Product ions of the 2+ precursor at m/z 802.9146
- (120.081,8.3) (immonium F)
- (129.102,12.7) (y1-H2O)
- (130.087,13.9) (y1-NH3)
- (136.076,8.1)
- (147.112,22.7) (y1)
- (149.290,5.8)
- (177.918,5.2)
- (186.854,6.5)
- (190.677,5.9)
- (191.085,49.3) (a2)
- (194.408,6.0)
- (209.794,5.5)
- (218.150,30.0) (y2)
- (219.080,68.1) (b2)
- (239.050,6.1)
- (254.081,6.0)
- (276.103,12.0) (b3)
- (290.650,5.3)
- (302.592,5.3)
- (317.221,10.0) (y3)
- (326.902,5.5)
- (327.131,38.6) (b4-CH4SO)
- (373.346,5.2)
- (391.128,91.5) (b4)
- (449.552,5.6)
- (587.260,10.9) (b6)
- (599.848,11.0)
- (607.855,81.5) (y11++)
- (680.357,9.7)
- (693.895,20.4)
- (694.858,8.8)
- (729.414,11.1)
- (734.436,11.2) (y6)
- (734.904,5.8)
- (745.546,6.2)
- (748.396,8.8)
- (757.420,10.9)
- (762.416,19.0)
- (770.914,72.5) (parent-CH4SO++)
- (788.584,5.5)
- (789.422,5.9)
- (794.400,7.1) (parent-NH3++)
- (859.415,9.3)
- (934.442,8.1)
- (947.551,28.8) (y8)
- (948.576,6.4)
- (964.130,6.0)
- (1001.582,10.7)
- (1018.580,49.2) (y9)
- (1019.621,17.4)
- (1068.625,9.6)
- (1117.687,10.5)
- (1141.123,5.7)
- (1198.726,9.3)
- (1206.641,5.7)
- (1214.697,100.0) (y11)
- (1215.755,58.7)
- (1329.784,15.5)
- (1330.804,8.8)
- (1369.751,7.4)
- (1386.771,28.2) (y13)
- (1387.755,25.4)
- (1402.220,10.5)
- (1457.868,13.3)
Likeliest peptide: M[+15.9949]AGDPVANVRFNVAK
Confidence: almost certain
Calculated monoisotopic mass: 1603.8141 Da; Precursor mass error: +0.4 ppm; Share of listed intensity explained: 63%; From protein: Serine/threonine-protein phosphatase 2A 65 kDa regulatory subunit A alpha isoform (PPP2R1A, P30153); Observed mass: 1603.815 Da; Residues whose order the peaks leave open: M1-A2, P5-V6, N8-V9, R10-N12

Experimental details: The sample was obtained from Homo sapiens. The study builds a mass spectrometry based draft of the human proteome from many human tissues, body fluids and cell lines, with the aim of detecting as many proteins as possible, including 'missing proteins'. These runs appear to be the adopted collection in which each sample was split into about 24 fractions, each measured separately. Digestion was done with trypsin. Fragmentation: HCD.